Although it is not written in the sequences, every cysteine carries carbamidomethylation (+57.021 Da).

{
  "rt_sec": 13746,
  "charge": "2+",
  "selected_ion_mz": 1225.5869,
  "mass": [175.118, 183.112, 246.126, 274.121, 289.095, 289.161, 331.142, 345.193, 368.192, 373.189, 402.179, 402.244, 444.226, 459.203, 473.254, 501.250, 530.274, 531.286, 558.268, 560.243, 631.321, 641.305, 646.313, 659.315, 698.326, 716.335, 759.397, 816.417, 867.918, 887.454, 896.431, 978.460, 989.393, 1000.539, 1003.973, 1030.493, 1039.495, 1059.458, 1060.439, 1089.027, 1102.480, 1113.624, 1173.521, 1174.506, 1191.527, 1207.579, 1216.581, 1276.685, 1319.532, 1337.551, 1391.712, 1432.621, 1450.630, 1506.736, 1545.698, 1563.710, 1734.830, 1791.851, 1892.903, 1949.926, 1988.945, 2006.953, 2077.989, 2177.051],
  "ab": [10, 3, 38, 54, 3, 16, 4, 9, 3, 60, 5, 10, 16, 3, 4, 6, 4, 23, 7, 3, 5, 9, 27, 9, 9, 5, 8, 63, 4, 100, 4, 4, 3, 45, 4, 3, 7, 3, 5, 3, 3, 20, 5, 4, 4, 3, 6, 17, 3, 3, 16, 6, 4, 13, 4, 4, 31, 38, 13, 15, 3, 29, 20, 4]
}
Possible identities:
1) CLVAGGTGPMDDYLIAGLDEINR - very high, 99%
Modified residues: only the fixed ones
Calculated mass: 2449.1617 Da
Mass error: -1.0 ppm
Bond coverage: 20 of 22
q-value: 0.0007
Termini: one end was not made by the enzyme
Residues the ladder does not order: C1-L2, P9-M10
Explained peaks: 175.118: y1, 289.161: y2, 402.244: y3, 531.286: y4, 646.313: y5, 759.397: y6, 816.417: y7, 887.454: y8, 1000.539: y9, 1113.624: y10, 1276.685: y11, 1391.712: y12, 1506.736: y13, 1734.830: y15, 867.918: y15(2+), 1791.851: y16, 896.431: y16(2+), 1892.903: y17, 1949.926: y18, 2006.953: y19, 1003.973: y19(2+), 2077.989: y20, 1039.495: y20(2+), 2177.051: y21, 1089.027: y21(2+), 274.121: b2, 373.189: b3, 444.226: b4, 501.250: b5, 558.268: b6, 659.315: b7, 716.335: b8, 1059.458: b11, 1337.551: b13, 1450.630: b14, 1563.710: b15, 1988.945: y19-H2O, 1030.493: y20-H2O(2+), 641.305: b7-H2O, 698.326: b8-H2O, 1319.532: b13-H2O, 1432.621: b14-H2O, 1545.698: b15-H2O, 246.126: a2, 345.193: a3, 473.254: a5, 530.274: a6, 631.321: a7, 1216.581: p-H2O(2+)

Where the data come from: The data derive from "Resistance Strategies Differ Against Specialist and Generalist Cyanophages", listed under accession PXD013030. Conditions of this sample: organism: Synechococcus; treatment: cyanophage infection. The digesting enzyme was trypsin. How were the spectra acquired? On Q Exactive, using HCD.